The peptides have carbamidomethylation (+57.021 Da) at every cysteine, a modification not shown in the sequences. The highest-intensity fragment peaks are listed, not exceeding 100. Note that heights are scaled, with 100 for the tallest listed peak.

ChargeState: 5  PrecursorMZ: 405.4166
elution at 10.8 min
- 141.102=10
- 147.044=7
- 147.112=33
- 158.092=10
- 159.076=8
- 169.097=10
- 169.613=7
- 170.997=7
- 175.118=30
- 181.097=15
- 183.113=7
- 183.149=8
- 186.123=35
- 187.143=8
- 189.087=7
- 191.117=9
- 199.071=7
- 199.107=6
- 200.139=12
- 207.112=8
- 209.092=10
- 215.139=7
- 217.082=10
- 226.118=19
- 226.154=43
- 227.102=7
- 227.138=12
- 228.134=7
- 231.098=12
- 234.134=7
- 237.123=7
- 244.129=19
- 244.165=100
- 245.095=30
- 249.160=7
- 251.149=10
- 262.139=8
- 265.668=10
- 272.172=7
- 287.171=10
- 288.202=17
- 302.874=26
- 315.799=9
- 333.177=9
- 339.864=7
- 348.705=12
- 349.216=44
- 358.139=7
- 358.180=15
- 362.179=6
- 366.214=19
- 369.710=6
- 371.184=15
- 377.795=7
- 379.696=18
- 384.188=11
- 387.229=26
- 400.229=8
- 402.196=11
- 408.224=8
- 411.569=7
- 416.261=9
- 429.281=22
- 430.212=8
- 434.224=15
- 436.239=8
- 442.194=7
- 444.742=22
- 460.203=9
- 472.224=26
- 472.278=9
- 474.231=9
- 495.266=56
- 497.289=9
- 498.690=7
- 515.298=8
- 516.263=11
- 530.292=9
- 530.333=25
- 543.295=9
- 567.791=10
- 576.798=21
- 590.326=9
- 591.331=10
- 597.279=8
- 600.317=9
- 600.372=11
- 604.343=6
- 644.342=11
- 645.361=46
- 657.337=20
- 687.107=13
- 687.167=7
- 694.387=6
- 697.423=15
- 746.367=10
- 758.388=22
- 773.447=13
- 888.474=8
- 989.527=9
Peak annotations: 147.112 [y1 +K] | 244.165 [y2 +P] | 429.281 [y4 +GK] | 530.333 [y5 +T] | 265.668 [y5++] | 645.361 [y6 +D] | 773.447 [y7 +K] | 387.229 [y7++] | 888.474 [y8 +D] | 444.742 [y8++] | 989.527 [y9 +T] | 495.266 [y9++] | 576.798 [y10++ +Y] | 159.076 [b2 +TG] | 287.171 [b3 +K] | 644.342 [b6 +PM[Oxidation]I] | 758.388 [b7 +N] | 379.696 [b7++] | 436.239 [b8++ +L] | 226.154 [y2-H2O] | 227.138 [y2-NH3] | 567.791 [y10-H2O++] | 366.214 [b4-H2O] | 694.387 [b7-CH4SO] | 371.184 [b7-NH3++] | 358.180 [int(PM[Oxidation]I)] | 402.196 [int(KDTG)] | 430.212 [int(GKPM[Oxidation])] | 460.203 [int(TDKD)] | 472.224 [int(PM[Oxidation]IN)]
ID: TGKPM[Oxidation]INLYTDKDTGKPK, confident
Modified residues: oxidation on M5; Molecular formula: C88H147N23O29S; Calculated mass: 2022.0456 Da; Intensity explained: 45%; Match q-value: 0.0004; Taxon: Mus musculus; Measured neutral mass: 2022.047 Da

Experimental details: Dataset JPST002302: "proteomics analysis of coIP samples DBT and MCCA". The sample was prepared from Mus musculus. Enzyme: trypsin. Note that the data were acquired on Q Exactive with HCD fragmentation.